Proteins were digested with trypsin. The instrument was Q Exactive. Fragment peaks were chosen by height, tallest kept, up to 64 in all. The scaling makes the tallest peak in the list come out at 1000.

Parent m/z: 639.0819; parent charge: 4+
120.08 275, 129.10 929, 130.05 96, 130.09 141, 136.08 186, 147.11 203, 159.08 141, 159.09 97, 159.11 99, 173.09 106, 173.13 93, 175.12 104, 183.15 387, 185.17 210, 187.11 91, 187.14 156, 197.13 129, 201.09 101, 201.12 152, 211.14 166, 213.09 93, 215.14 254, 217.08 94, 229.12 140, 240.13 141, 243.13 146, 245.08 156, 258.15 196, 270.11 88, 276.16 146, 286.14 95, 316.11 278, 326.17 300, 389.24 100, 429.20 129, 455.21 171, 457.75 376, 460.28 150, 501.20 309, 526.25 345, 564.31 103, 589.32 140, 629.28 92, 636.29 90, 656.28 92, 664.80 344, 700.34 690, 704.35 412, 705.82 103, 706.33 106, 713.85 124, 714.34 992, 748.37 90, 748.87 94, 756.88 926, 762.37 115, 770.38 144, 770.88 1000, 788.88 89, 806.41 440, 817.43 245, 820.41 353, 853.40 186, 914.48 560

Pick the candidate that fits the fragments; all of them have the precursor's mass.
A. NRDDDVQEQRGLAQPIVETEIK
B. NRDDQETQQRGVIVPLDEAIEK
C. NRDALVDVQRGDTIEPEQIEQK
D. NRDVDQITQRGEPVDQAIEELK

Option B: NRDDQETQQRGVIVPLDEAIEK. Tally of matched b and y ions: 5 for A, 15 for B, 1 for C and 3 for D.

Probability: 90%
Assigned peaks: 147.11 [y1]; 276.16 [y2]; 389.24 [y3]; 460.28 [y4]; 589.32 [y5]; 704.35 [y6]; 817.43 [y7]; 914.48 [y8]; 457.75 [y8++]; 501.20 [b4]; 636.29 [b10++]; 664.80 [b11++]; 714.34 [b12++]; 770.88 [b13++]; 820.41 [b14++]; 129.10 [y1-H2O]; 130.09 [y1-NH3]; 258.15 [y2-H2O]; 656.28 [b11-NH3++]; 705.82 [b12-NH3++]; 762.37 [b13-NH3++]; 173.09 [internal EA-CO]; 183.15 [internal PL-CO]; 197.13 [internal VP]; 201.09 [internal EA]; 201.12 [internal LD-CO]; 211.14 [internal PL]; 215.14 [internal IE-CO]; 217.08 [internal DE-CO]; 229.12 [internal LD]; 243.13 [internal IE]; 245.08 [internal DE]; 316.11 [internal DEA]; 326.17 [internal PLD]; 429.20 [internal LDEA]; 455.21 [internal PLDE]; 526.25 [internal PLDEA]